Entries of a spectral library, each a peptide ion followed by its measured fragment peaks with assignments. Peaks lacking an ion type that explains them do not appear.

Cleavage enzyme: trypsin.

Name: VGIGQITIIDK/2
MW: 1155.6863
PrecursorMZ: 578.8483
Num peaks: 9
262.146 999 y2
375.217 434 y3
400.216 310 int. GQIT
488.291 372 y4
589.352 558 y5
702.428 582 y6
830.496 407 y7
887.539 310 y8
1057.606 377 y10
Assignment confidence: high

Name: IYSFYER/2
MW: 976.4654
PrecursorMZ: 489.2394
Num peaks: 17
158.096 37 y1-NH3
175.122 277 y1
235.110 134 int. SF
249.163 303 a2
277.157 39 b2
287.137 91 y2-NH3
304.164 58 y2
380.163 77 int. YSF-H2O
398.173 56 int. YSF
450.197 171 y3-NH3
467.219 109 y3
597.261 43 y4-NH3
614.279 167 y4
684.292 30 y5-NH3
701.318 999 y5
846.372 91 y6-H2O
864.372 435 y6
Assignment confidence: high

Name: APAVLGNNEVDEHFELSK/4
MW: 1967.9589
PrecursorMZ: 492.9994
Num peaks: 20
130.092 256 y1-NH3
141.108 417 a2
147.118 292 y1
169.103 999 b2
216.140 217 y2-H2O
234.148 572 y2
240.138 783 b3
268.169 685 int. PAV
311.212 591 a4
339.206 513 b4
347.233 299 y3
381.257 227 int. PAVL
382.138 548 int. DEH
396.167 475 int. EHF-H2O
414.178 419 int. EHF
452.286 191 b5
476.276 185 y4
502.738 227 y8++
529.202 305 int. DEHF
623.350 332 b7
Assignment confidence: high

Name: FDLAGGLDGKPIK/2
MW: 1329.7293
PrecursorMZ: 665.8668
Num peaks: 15
120.085 704 a1
183.153 252 int. PI-CO
186.129 267 int. GK
211.147 150 int. PI
235.111 515 a2
263.105 999 b2
286.145 119 int. GLD
299.175 106 int. LAGG
301.154 209 int. DGK
357.252 562 y3
376.189 326 b3
657.398 208 y6
770.480 101 y7
884.528 581 y9
955.558 416 y10
Assignment confidence: high